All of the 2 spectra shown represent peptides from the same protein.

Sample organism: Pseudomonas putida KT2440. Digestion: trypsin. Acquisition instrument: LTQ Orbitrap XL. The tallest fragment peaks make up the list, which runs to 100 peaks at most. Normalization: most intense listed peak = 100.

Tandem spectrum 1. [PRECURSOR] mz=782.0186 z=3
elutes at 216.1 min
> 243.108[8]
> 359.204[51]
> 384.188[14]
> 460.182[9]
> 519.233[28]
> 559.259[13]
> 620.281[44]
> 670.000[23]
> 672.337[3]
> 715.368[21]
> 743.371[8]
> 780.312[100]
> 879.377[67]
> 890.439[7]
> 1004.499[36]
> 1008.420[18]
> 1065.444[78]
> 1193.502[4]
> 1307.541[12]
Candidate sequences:
- AAEGMVLAFFNQGEVC[+57.0215]TC[+57.0215]PSR | 99%
What each peak is:
y6 780.312
y9 1065.444
y7 879.377
y3 359.204
y5 620.281
y4 519.233
y8 1008.420
b6 559.259
y11 1307.541
b5 460.182
NQ internal 243.108
b8 743.371
b9 890.439
y10 1193.502
b7 672.337

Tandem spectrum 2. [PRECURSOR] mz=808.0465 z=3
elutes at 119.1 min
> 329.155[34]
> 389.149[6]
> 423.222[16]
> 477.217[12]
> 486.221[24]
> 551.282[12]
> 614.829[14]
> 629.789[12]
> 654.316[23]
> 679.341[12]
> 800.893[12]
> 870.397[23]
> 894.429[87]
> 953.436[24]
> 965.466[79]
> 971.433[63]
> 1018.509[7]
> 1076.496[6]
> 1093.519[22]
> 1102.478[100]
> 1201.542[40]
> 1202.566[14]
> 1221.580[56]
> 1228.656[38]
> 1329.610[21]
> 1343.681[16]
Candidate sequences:
- RGDPLDTDTMVGAQASQQQFEK | 99%
What each peak is:
b10 1102.478
y7 894.429
y8 965.466
b9 971.433
y11 1221.580
b11 1201.542
b3 329.155
b9++ 486.221
b9-H2O 953.436
b6 654.316
b8 870.397
y9 1093.519
b13 1329.610
y3 423.222
b12++ 629.789
b9-H2O++ 477.217
y4 551.282
y5 679.341
y9-NH3 1076.496
Further peaks fit a co-eluting peptide: LC[+57.0215]DPLSDNVGTVQAK, charge 2, m/z 808.90; its peaks: b3 389.149, y10 1018.509, y12 1228.656, y13 1343.681

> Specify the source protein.
Aldehyde dehydrogenase (aldB-I, Q88QE9).

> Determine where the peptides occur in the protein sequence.
AAEGMVLAFFNQGEVCTCPSR (286-306), RGDPLDTDTMVGAQASQQQFEK (330-351).

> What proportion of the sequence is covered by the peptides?
Residues covered: 43; residues in the protein: 506; coverage: 8%.